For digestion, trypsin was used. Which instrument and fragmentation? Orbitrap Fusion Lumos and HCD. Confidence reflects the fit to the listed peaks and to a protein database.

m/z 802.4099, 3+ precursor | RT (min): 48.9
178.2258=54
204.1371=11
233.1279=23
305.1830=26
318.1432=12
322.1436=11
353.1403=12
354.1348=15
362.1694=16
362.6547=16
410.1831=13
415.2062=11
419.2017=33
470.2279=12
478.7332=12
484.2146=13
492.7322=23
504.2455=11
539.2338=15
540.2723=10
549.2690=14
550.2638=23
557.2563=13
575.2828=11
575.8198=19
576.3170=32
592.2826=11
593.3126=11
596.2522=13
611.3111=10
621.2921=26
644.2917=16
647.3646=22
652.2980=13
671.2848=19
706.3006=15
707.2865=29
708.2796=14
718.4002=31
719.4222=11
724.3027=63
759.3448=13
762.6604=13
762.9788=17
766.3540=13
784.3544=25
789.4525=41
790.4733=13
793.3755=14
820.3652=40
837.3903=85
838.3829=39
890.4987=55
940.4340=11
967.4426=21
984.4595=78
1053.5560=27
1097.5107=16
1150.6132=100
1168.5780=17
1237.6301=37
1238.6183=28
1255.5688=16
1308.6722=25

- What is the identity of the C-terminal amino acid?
  The residue is lysine (K).

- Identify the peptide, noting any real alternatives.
  - QGHSEGQIFLASPYTAAASAITGK, secure, 99%

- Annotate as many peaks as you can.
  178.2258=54 ?
204.1371=11 y2
233.1279=23 ?
305.1830=26 y3
318.1432=12 ?
322.1436=11 ?
353.1403=12 ?
354.1348=15 b7-NH3^2
362.1694=16 int PYT
362.6547=16 b7^2
410.1831=13 b4
415.2062=11 ?
419.2017=33 b8^2
470.2279=12 ?
478.7332=12 ?
484.2146=13 b9-NH3^2
492.7322=23 b9^2
504.2455=11 int PYTAA
539.2338=15 ?
540.2723=10 b10-H2O^2
549.2690=14 b10^2
550.2638=23 ?
557.2563=13 ?
575.2828=11 int PYTAAA
575.8198=19 y12^2
576.3170=32 ?
592.2826=11 ?
593.3126=11 ?
596.2522=13 b6
611.3111=10 ?
621.2921=26 ?
644.2917=16 ?
647.3646=22 y7
652.2980=13 ?
671.2848=19 ?
706.3006=15 b7-H2O
707.2865=29 b7-NH3
708.2796=14 ?
718.4002=31 y8
719.4222=11 ?
724.3027=63 b7
759.3448=13 ?
762.6604=13 ?
762.9788=17 ?
766.3540=13 ?
784.3544=25 ?
789.4525=41 y9
790.4733=13 ?
793.3755=14 ?
820.3652=40 b8-NH3
837.3903=85 b8
838.3829=39 ?
890.4987=55 y10
940.4340=11 ?
967.4426=21 b9-NH3
984.4595=78 b9
1053.5560=27 y11
1097.5107=16 ?
1150.6132=100 y12
1168.5780=17 b11
1237.6301=37 y13
1238.6183=28 ?
1255.5688=16 ?
1308.6722=25 y14

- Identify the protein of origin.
  Uncharacterized protein (I4F81_005985, A0ACC3BZZ0, Pyropia yezoensis), residues 475 to 498.

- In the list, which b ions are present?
  b4, b6, b7, b8, b9, b10 and b11.

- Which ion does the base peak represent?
  The peak at m/z 1150.6132 belongs to y12, i.e. the last 12 residues (PYTAAASAITGK), charge 1+.

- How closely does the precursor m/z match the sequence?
  The calculated m/z is 802.4080, so the error is +2.3 ppm.